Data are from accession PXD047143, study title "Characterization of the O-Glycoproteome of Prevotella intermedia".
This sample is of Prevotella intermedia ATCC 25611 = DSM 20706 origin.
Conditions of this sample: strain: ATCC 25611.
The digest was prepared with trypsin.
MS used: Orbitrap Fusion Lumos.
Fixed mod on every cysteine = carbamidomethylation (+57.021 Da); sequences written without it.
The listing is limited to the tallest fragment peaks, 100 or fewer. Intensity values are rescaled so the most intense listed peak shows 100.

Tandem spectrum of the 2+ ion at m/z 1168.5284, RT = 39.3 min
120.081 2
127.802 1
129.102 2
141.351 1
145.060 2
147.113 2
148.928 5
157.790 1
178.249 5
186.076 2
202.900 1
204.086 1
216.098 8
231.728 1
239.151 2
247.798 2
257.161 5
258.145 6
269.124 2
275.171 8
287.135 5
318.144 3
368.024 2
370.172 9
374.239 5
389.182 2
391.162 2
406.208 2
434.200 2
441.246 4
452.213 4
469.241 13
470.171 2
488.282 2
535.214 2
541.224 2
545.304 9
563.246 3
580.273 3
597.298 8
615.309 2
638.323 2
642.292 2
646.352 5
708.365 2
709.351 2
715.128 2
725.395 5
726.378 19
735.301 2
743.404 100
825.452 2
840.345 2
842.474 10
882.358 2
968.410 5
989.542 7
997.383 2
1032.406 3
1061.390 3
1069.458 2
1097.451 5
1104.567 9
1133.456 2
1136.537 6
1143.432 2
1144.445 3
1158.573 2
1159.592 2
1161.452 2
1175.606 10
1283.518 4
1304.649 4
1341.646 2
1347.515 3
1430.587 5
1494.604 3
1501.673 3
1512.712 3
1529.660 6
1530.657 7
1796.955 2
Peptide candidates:
1) SGAAFEN[-17.0265]M[+15.9949]PQEADFVPTGNVQK - 45%
2) SGAAFENM[+15.9949]PQ[-17.0265]EADFVPTGNVQK - 25%
Positional isomers that this scan does not fully resolve.
Fragment assignments (first sequence): 147.113 y1, 275.171 y2, 374.239 y3, 488.282 y4, 545.304 y5, 646.352 y6, 743.404 y7, 842.474 y8, 989.542 y9, 1104.567 y10, 1175.606 y11, 1304.649 y12, 145.060 b2, 216.098 b3, 287.135 b4, 434.200 b5, 563.246 b6, 1032.406 b10, 1161.452 b11, 1347.515 b13, 129.102 y1-H2O, 257.161 y2-H2O, 258.145 y2-NH3, 725.395 y7-H2O, 726.378 y7-NH3, 825.452 y8-NH3, 1158.573 y11-NH3, 269.124 b4-H2O, 968.410 b10-CH4SO, 1097.451 b11-CH4SO, 1143.432 b11-H2O, 1283.518 b13-CH4SO, 1430.587 b14-CH4SO, 1529.660 b15-CH4SO, 406.208 a5, 1133.456 a11, 370.172 int(PTGN), 469.241 int(PTGNV), 470.171 int(N[-17.0265]M[+15.9949]PQ), 541.224 int(PQEAD), 597.298 int(PTGNVQ), 120.081 imm. F, 1530.657 b15-CH4SO isotope